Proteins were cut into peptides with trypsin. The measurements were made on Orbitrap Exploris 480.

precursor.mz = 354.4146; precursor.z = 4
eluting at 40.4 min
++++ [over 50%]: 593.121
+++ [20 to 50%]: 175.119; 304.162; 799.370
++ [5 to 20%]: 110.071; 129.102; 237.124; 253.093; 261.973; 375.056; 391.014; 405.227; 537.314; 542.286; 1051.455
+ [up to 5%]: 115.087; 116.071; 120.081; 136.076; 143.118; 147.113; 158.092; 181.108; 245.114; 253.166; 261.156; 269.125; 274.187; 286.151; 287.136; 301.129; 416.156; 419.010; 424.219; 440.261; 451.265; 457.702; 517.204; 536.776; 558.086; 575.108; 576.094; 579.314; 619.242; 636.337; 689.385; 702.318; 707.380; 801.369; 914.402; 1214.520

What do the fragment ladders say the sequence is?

For precursor m/z 354.4146 and charge 4+: neutral mass 1413.629 Da.

From the C-terminus, the y series, with water plus one proton (19.018) as its origin:
y1 175.119: +156.101 = R
y2 274.187: +99.068 = V
y3 405.227: +131.040 = M
y4 542.286: +137.059 = H
y5 702.318: +160.032 = C(+57.02)
y6 799.370: +97.052 = P
y7 914.402: +115.032 = D
y8 1051.455: +137.053 = H
y9 1214.520: +163.065 = Y
Delta mass, final y ion to intact peptide (MH+): 200.12 = a gap that fits L/I + S, or T + V (order open)

Combined: [200.12 Da]YHDPC(cam)HMVR. These steps give only the mass of each gap.

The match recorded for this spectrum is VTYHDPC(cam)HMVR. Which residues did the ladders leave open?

The gap of 200.12 is VT, calculated 200.116.
The peptide's calculated mass is 1413.628 Da.

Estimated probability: 99%
Peaks accounted for: y1 at 175.119; y2 at 274.187; y3 at 405.227; y4 at 542.286; y5 at 702.318; y6 at 799.370; y7 at 914.402; y7++ at 457.702; y8 at 1051.455; y9 at 1214.520; y1-NH3 at 158.092; YHD internal at 416.156; TYHD internal at 517.204; imm. H at 110.071; imm. Y at 136.076